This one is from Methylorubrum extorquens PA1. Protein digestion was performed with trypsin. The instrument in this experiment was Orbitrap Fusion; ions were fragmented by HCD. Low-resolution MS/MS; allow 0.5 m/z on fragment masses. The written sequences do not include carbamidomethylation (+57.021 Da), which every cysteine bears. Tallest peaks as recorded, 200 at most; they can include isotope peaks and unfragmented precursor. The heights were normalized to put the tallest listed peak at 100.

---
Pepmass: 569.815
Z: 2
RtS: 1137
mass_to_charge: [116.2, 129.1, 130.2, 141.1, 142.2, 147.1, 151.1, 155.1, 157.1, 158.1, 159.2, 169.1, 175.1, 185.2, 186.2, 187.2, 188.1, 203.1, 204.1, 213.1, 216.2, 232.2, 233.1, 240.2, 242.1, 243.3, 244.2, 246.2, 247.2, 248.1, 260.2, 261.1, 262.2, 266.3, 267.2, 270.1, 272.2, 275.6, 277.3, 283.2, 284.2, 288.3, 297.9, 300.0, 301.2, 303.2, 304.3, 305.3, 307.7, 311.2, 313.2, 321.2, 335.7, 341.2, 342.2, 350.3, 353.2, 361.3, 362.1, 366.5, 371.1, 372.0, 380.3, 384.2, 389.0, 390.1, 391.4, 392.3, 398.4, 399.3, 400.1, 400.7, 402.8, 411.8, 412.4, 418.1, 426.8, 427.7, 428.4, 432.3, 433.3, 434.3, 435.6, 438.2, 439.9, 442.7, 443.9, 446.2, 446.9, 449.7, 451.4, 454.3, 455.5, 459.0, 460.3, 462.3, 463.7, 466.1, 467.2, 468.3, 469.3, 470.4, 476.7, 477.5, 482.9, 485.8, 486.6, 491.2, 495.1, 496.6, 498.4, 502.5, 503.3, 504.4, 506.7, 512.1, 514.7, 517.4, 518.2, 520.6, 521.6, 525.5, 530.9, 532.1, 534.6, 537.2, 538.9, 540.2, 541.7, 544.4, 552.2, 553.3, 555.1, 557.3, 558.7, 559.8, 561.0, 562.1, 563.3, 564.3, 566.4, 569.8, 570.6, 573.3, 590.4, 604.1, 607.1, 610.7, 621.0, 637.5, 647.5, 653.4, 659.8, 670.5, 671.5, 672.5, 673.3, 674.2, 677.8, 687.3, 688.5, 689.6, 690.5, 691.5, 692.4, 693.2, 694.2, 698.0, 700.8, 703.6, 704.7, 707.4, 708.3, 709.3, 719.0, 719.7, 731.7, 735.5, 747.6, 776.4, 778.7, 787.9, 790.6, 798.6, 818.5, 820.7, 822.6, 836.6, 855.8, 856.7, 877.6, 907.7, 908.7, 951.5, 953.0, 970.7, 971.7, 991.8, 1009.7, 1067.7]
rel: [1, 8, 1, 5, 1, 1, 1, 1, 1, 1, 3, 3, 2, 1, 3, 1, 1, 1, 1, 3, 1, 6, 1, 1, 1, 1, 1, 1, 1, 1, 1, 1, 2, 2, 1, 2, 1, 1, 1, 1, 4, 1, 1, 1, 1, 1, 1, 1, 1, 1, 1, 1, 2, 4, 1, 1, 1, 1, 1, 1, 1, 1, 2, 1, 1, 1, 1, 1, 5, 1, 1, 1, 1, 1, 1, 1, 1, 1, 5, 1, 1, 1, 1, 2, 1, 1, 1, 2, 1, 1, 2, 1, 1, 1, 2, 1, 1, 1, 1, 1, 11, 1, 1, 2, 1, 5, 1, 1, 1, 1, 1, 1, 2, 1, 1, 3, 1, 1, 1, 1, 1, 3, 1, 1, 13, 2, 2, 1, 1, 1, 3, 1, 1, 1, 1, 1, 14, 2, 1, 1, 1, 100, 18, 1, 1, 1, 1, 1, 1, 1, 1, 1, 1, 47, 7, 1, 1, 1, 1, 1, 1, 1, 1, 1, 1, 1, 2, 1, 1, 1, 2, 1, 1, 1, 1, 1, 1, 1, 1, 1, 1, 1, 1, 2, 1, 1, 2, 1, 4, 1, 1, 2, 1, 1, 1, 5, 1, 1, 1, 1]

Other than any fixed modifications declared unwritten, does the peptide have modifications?
None.

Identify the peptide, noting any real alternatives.
APDGKPLVEGR, confident

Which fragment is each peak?
141.1  a2
169.1  b2
175.1  y1
232.2  y2
266.3  b3-H2O
284.2  b3
313.2  a4
341.2  b4
361.3  y3
428.4  y8++
451.4  b5-H2O
460.3  y4
469.3  b5
470.4  b5 13C
485.8  y9++
534.6  y10++
561.0  precursor-H2O++
566.4  b6
573.3  y5
653.4  y6-NH3
670.5  y6
671.5  y6 13C
798.6  y7
855.8  y8
856.7  y8 13C
970.7  y9
971.7  y9 13C

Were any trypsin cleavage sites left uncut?
Count: 0.

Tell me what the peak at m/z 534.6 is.
For m/z 534.6, the assignment is y10++: the last 10 residues (PDGKPLVEGR), charge 2+.